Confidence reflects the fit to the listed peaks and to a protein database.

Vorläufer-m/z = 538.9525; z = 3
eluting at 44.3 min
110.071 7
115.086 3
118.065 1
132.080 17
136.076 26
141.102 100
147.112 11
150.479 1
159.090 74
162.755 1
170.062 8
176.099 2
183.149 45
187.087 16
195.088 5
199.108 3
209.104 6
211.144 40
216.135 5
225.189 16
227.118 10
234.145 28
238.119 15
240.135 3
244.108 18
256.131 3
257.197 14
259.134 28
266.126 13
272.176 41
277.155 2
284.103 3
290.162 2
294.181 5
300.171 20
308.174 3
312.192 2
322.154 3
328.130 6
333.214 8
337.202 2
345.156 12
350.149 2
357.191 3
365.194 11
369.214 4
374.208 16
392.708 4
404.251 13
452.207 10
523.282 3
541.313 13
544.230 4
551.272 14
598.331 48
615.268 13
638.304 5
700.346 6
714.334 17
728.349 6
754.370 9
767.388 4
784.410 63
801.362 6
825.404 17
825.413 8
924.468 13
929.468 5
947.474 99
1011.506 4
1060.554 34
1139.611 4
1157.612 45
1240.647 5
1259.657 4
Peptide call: IWGTPLYWGHAVSK
Estimated probability: 0.99
Formula: C79H111N19O18
Calculated mass: 1613.8354 Da
Share of listed intensity explained: 69%
Bond coverage: 12 of 13
Specificity: one end was not made by the enzyme
Peak assignments:
110.071: Imm-H
136.076: Imm-Y
147.112: y1
159.090: Imm-W
183.149: internal PL-CO
195.088: internal GH
199.108: internal TP
209.104: internal HA
211.144: internal PL
216.135: y2-H2O
234.145: y2
238.119: internal GTP-H2O
244.108: internal WG
256.131: internal GTP
266.126: internal GHA
272.176: a2
277.155: internal LY
294.181: internal TPL-H2O
300.171: b2
308.174: internal HAV
312.192: internal TPL
322.154: internal YW-CO
333.214: y3
345.156: internal WGT
350.149: internal YW
357.191: b3
365.194: internal GHAV
369.214: internal GTPL
374.208: internal PLY
392.708: y7^2
404.251: y4
452.207: internal WGHA
541.313: y5
544.230: internal YWGH
598.331: y6
754.370: internal PLYWGH
767.388: y7-NH3
784.410: y7
929.468: y8-H2O
947.474: y8
1060.554: y9
1139.611: y10-H2O
1157.612: y10
1240.647: y11-H2O

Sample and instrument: Proteins were subjected to digestion with trypsin.